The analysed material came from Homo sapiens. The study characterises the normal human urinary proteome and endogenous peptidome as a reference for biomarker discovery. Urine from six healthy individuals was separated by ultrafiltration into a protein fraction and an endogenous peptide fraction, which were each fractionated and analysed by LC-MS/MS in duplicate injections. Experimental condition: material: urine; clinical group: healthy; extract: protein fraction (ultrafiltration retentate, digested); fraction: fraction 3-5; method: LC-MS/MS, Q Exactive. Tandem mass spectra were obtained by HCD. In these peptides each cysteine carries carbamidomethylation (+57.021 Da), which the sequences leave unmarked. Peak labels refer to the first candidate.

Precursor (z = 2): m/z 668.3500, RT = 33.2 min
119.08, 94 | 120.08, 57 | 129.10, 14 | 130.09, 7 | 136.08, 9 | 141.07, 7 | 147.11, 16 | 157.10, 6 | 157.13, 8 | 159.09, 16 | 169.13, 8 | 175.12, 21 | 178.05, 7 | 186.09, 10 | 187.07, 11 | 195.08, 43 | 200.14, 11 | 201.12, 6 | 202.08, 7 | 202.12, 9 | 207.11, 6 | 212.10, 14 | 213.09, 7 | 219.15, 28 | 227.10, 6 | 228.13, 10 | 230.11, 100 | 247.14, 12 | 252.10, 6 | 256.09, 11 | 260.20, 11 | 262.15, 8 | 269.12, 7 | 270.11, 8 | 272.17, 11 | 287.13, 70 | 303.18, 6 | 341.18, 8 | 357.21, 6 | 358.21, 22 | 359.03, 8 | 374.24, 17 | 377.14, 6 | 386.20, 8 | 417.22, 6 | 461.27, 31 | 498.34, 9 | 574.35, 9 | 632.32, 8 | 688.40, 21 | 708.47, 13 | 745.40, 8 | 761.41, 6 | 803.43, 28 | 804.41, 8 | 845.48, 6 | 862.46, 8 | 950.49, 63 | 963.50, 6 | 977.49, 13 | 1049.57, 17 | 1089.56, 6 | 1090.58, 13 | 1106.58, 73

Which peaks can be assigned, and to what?
147.11 → y1
260.20 → y2
374.24 → y3
461.27 → y4
574.35 → y5
688.40 → y6
803.43 → y7
950.49 → y8
1049.57 → y9
1106.58 → y10
230.11 → b2
287.13 → b3
386.20 → b4
129.10 → y1-H2O
130.09 → y1-NH3
357.21 → y3-NH3
1089.56 → y10-NH3
212.10 → b2-H2O
213.09 → b2-NH3
269.12 → b3-H2O
270.11 → b3-NH3
202.12 → a2
358.21 → a4
157.10 → GV internal
186.09 → QG internal
200.14 → NL-CO internal
201.12 → LS internal
202.08 → SN internal
219.15 → VF-CO internal
228.13 → NL internal
247.14 → VF internal
377.14 → FDN internal
120.08 → imm(F)

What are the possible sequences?
TQGVFDNLSNLK
Confidence in the match: 0.99
Not ruled out: n/a

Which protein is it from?
Leucine-rich repeat transmembrane protein FLRT2 (FLRT2, O43155), residues 292 to 303.